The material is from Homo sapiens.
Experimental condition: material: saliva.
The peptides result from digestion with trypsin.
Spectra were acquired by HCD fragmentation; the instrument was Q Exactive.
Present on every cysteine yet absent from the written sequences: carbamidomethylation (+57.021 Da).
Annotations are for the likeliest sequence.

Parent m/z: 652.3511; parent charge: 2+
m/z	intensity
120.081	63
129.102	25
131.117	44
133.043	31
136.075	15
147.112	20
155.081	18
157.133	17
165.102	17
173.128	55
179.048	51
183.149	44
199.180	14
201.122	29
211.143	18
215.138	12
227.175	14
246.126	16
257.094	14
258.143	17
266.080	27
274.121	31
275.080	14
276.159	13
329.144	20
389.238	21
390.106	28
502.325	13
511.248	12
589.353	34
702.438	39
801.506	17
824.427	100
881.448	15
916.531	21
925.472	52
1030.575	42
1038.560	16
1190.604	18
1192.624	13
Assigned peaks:
y_1 +K 147.112
y_3 +LE 389.238
y_4 +L 502.325
y_5 +S 589.353
y_6 +L 702.438
y_7 +V 801.506
y_8 +D 916.531
y_9 +N 1030.575
y_10 +C 1190.604
b_2 +IC 274.121
y_1-18 129.102
y_2-18 258.143
a_2 246.126
internal-NDV 329.144
internal-CND 390.106
immonium C(cam) 133.043
Interpretation: ICNDVLSLLEK, probability 99%
Mods: only the fixed ones; Elemental formula: C56H98N14O19S; Monoisotopic mass: 1302.6853 Da; Precursor error: +1.8 ppm; Cleavages seen: 9 of 10; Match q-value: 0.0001; Taxon: Homo sapiens; Peptide ends: one end was not made by the enzyme